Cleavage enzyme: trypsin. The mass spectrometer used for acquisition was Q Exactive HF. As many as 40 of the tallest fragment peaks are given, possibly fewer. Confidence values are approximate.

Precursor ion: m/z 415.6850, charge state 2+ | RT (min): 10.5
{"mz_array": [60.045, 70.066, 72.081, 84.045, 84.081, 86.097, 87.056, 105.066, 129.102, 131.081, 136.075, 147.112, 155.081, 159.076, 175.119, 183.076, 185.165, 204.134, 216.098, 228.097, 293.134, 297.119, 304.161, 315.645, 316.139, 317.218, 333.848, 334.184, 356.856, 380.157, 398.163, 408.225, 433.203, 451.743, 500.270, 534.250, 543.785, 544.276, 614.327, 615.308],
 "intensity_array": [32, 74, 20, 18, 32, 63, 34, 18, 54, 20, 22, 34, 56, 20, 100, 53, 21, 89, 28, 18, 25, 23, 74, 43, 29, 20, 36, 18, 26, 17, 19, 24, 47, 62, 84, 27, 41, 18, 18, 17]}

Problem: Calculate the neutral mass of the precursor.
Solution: 829.355 Da, i.e. (m/z − 1.00728) × 2.

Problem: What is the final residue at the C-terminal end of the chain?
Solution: Arginine, i.e. R.

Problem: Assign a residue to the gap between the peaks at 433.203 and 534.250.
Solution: Subtraction gives 101.047, which matches the residue mass of threonine (T) (101.048).

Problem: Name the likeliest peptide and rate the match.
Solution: (-17.03)-QANTEER (confidence 0.99)

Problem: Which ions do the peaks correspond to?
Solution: y1 at 175.119 | y2 at 304.161 | y3 at 433.203 | y4 at 534.250 | b2 at 183.076 | b3 at 297.119 | b4 at 398.163 | y5-H2O^2 at 315.645 | y5-NH3^2 at 316.139 | b4-H2O at 380.157 | a1 at 84.045 | a2 at 155.081 | Imm-N at 87.056

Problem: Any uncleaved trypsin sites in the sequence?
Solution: The peptide contains none.

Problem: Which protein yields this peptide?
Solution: Gelsolin (GSN, Q3SX14), residues 298 to 304.

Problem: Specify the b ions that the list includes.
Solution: b2, b3 and b4.

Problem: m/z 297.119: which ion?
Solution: m/z 297.119 is identified as b3, representing the first 3 residues (QAN), charge 1+.